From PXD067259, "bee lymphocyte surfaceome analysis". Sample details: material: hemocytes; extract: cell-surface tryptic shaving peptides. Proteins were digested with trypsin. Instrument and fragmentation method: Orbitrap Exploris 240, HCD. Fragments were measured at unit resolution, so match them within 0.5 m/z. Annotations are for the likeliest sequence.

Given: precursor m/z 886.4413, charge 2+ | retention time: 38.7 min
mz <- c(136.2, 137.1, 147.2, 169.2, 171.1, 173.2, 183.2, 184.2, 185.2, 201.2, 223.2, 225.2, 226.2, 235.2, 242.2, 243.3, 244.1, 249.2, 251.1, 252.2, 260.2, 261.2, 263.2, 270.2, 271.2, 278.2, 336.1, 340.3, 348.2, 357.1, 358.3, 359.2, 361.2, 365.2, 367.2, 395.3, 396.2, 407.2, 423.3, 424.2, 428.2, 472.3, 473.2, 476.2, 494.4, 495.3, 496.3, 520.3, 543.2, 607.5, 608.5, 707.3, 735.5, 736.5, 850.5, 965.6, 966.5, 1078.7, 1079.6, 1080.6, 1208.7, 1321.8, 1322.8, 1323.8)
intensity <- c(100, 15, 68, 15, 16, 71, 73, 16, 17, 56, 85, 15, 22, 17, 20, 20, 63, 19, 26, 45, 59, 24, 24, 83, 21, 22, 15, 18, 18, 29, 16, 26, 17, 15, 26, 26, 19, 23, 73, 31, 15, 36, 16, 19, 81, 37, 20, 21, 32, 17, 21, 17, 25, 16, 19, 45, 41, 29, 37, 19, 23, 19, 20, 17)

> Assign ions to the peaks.
147.2 y1 +K | 423.3 y3 +YL | 494.4 y4 +A | 607.5 y5 +L | 735.5 y6 +Q | 850.5 y7 +D | 965.6 y8 +D | 1078.7 y9 +L | 1321.8 y11 +NE | 201.2 b2 +VT | 242.2 y2-H2O | 183.2 b2-H2O | 270.2 b3-H2O | 173.2 a2 | 260.2 y2 or a3 | 136.2 Imm-Y

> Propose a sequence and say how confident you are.
VTSYNELDDQLAYLK
Confidence: 0.99